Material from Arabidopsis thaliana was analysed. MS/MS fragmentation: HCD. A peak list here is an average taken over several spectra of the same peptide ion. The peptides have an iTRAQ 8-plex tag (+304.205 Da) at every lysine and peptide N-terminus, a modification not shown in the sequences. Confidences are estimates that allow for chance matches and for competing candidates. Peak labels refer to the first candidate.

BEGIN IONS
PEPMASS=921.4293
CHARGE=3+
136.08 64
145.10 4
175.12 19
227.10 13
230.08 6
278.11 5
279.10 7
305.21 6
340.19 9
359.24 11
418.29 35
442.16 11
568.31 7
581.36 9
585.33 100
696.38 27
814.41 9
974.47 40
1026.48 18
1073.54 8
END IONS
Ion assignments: y1 (175.12) | y3 (359.24) | y5 (585.33) | y7 (814.41) | y9 (1026.48) | b1 (418.29) | b2 (581.36) | b3 (696.38) | b5 (974.47) | b6 (1073.54) | y5-NH3 (568.31) | int(PE) (227.10) | int(ND) (230.08) | int(YN) (278.11) | int(YD) (279.10) | int(PEL) (340.19) | int(YDY) (442.16) | imm(Y) (136.08) | whole tag (305.21)
Candidate: IYDYDVYNDVGDPDNDPELAR
Confidence in the match: almost certain
Other contenders: n/a
Chemical formula: C114[13C]7H176N29[15N]O44
Calculated monoisotopic mass: 2761.2662 Da
Bond coverage: 10 of 20
Protein: Lipoxygenase 2, chloroplastic (LOX2, P38418)
Residues: 240-260
Protein's organism: Arabidopsis thaliana
Stretches of unproven order: Y4-D5, Y7-D12, P13-D14, N15-D16, P17-E18, L19-A20